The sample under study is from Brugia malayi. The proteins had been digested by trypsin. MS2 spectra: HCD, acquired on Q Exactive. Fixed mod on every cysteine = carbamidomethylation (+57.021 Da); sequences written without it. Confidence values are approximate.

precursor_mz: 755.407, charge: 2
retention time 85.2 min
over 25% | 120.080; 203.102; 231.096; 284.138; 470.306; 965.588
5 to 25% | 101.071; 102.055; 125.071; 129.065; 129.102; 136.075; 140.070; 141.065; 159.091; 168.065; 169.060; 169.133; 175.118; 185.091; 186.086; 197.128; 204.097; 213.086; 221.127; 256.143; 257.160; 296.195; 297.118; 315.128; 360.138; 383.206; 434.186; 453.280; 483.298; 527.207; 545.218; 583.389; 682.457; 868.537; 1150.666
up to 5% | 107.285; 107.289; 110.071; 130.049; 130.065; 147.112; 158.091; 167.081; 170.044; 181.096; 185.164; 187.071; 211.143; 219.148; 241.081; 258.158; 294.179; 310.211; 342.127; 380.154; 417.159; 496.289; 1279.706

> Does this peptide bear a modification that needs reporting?
No reportable modification.

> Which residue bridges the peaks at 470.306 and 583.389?
Taking the difference yields 113.083, in agreement with leucine or isoleucine (L/I), residue mass 113.084.

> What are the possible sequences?
TEEGQPWVLPVVR
Confidence in the match: 99%

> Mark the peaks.
175.12 is y1 +R, 470.31 is y4 +PVV, 583.39 is y5 +L, 682.46 is y6 +V, 868.54 is y7 +W, 965.59 is y8 +P, 483.30 is y8 2+, 1150.67 is y10 +GQ, 1279.71 is y11 +E, 231.10 is b2 +TE, 360.14 is b3 +E, 417.16 is b4 +G, 545.22 is b5 +Q, 158.09 is y1-NH3, 257.16 is y2-NH3, 453.28 is y4-NH3, 213.09 is b2-H2O, 342.13 is b3-H2O, 527.21 is b5-H2O, 203.10 is a2, 169.06 is EG-H2O internal, 169.13 is PV-CO internal, 186.09 is GQ internal, 187.07 is EG internal, 197.13 is PV internal, 211.14 is LP internal, 256.14 is PW-CO internal, 284.14 is PW internal, 296.20 is PVV internal, 297.12 is EGQ-H2O internal, 310.21 is VLP internal, 315.13 is EGQ internal, 383.21 is PWV internal, 496.29 is PWVL internal, 101.07 is Imm-Q, 102.06 is Imm-E, 159.09 is Imm-W

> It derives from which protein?
Aspartate aminotransferase (Q95VP1), residues 41 to 53; number of other genes with the same peptide: 1.

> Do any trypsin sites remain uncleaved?
None present.

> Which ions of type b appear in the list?
b2, b3, b4 and b5.

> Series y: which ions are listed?
y1, y4, y5, y6, y7, y8, y10 and y11.